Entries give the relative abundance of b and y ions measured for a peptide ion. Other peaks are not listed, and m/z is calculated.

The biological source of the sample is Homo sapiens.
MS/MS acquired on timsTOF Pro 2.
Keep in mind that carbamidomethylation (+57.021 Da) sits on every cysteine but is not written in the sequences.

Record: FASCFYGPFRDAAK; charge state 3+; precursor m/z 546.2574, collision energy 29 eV
> [745.348,999] y13++
> [219.113,371] b2
> [586.298,371] y10++
> [709.830,348] y12++
> [666.314,339] y11++
> [710.311,296] b12++
> [1171.589,279] y10
> [306.145,256] b3
> [861.458,253] y8
> [804.436,250] y7
> [1024.521,210] y9

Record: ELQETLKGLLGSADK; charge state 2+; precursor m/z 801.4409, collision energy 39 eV
> [333.177,999] y3
> [590.314,959] y6
> [888.515,861] y9
> [714.367,779] b6
> [760.420,779] y8
> [477.230,772] y5
> [899.483,747] b8
> [420.209,641] y4
> [703.398,601] y7
> [1359.748,585] y13
> [500.235,560] b4
> [1269.705,544] b12
> [1102.647,503] y11
> [1001.599,447] y10
> [1231.689,439] y12
> [601.283,430] b5
> [1125.651,430] b10
> [1012.567,422] b9
> [1340.742,406] b13
> [1182.673,203] b11
> [262.140,187] y2

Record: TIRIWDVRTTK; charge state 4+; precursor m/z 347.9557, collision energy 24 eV
> [302.692,999] y5++
> [371.240,593] b3
> [719.405,581] y6
> [349.208,542] y3
> [571.327,536] b9++
> [484.324,514] b4
> [505.309,469] y4
> [670.404,390] b5
> [604.378,322] y5

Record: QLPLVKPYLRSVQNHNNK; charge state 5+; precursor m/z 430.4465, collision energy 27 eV
> [848.966,999] y14++
> [799.432,876] y13++
> [375.199,830] y3
> [605.326,746] y10++
> [735.384,655] y12++
> [754.359,629] y6
> [1469.761,571] y12
> [905.508,545] y15++
> [1209.645,227] y10
> [512.258,149] y4

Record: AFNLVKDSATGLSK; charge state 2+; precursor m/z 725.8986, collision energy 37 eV
> [333.156,999] b3
> [446.240,957] b4
> [906.489,878] y9
> [1118.642,781] y11
> [663.367,696] y7
> [505.298,690] y5
> [673.403,623] b6
> [1104.568,618] b11
> [545.308,599] b5
> [576.335,563] y6
> [778.394,527] y8
> [1005.557,497] y10
> [404.250,394] y4
> [1047.547,369] b10
> [1304.684,339] b13
> [875.462,321] b8
> [1232.684,315] y12
> [1379.753,279] y13
> [788.430,212] b7
> [946.499,206] b9

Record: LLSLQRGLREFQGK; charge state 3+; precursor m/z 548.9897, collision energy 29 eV
> [709.897,999] y12++
> [749.928,798] b13++
> [766.439,719] y13++
> [583.854,503] b10++
> [608.304,466] y5
> [666.381,451] y11++
> [519.333,410] b9++
> [227.175,388] b2
> [609.839,235] y10++
> [314.207,171] b3
> [721.417,160] b12++
> [934.510,153] y8

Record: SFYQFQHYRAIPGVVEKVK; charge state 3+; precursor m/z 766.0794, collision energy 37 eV
> [398.171,999] b3
> [1031.565,627] y17++
> [379.742,588] y7++
> [721.354,568] b11++
> [886.004,548] y15++
> [758.477,503] y7
> [1026.029,398] b17++
> [855.530,313] y8
> [950.034,209] y16++

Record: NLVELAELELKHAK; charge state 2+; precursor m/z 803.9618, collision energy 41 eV
> [569.329,999] b5
> [1011.536,967] b9
> [725.430,959] y6
> [456.245,855] b4
> [327.203,847] b3
> [596.388,807] y5
> [483.304,719] y4
> [228.134,703] b2
> [1038.594,671] y9
> [640.366,639] b6
> [967.557,599] y8
> [769.409,543] b7
> [355.209,536] y3
> [1124.620,512] b10
> [838.515,496] y7
> [1280.721,431] y11
> [1379.789,360] y12
> [1151.678,352] y10

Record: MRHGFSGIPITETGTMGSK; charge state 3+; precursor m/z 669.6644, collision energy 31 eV
> [886.435,999] b8
> [561.279,849] y11++
> [617.821,718] y12++
> [938.473,633] y18++
> [387.179,544] b7++
> [887.424,506] b17++
> [810.366,460] y8
> [548.790,446] b10++
> [443.721,389] b8++
> [492.248,366] b9++
> [580.276,361] y6
> [422.207,356] y4
> [599.313,342] b11++
> [1121.551,319] y11
> [773.351,291] b7
> [860.422,286] y17++
> [523.254,272] y5
> [911.414,272] y9
> [1096.572,267] b10
> [681.324,258] y7
> [1024.498,178] y10

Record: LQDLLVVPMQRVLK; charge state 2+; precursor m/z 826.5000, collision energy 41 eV
> [583.345,999] b5
> [871.518,999] y7
> [1410.850,870] y12
> [970.587,822] y8
> [682.413,741] b6
> [1182.739,387] y10

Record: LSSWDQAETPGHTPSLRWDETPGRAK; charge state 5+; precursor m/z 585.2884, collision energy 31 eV
> [756.900,999] y13++
> [952.990,501] y17++
> [904.464,426] y16++
> [437.225,402] y8++
> [629.373,370] y6
> [758.416,356] y7
> [528.325,348] y5
> [754.344,338] b14++
> [288.155,316] b3
> [1003.514,316] y18++
> [807.423,292] y14++
> [1068.035,289] y19++
> [474.235,281] b4
> [717.320,254] b6
> [708.373,246] y12++
> [589.262,230] b5
> [873.442,204] y8
> [1103.554,185] y20++
> [431.272,75] y4
> [788.357,64] b7
> [917.400,56] b8

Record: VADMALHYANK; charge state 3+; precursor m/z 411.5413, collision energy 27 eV
> [495.256,999] y4
> [947.477,932] y8
> [632.315,722] y5
> [745.399,695] y6
> [332.193,688] y3
> [488.217,682] b5
> [816.436,668] y7
> [567.274,648] y10++
> [373.203,607] y6++
> [316.661,236] y5++
> [531.755,175] y9++

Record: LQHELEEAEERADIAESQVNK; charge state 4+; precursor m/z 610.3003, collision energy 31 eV
> [775.858,999] b13++
> [780.387,748] y14++
> [575.315,740] y5
> [744.868,665] y13++
> [254.629,633] b4++
> [704.357,589] y6
> [832.400,474] b14++
> [680.347,466] y12++
> [775.394,442] y7
> [1039.985,434] b18++
> [440.214,426] b7++
> [488.283,418] y4
> [615.826,418] y11++
> [909.429,410] y16++
> [261.156,394] y2
> [621.336,378] b5
> [508.251,362] b4
> [537.775,334] y10++
> [932.440,334] b16++
> [750.378,322] b6
> [718.344,314] b12++
> [379.209,299] b3
> [475.733,267] b8++
> [867.918,267] b15++
> [1208.543,235] b10
> [844.908,231] y15++
> [879.421,219] b7
> [360.224,207] y3
> [950.458,187] b8
> [1030.493,175] y18++

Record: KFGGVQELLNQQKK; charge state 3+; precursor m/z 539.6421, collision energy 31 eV
> [531.325,999] y4
> [671.378,948] y12++
> [373.695,925] b7++
> [333.192,911] b3
> [859.467,800] b8
> [744.912,735] y13++
> [1000.579,727] y8
> [617.341,713] b6
> [1128.637,683] y9
> [746.383,676] b7
> [871.536,639] y7
> [403.266,624] y3
> [645.368,610] y5
> [758.452,492] y6
> [1227.706,184] y10
> [489.282,81] b5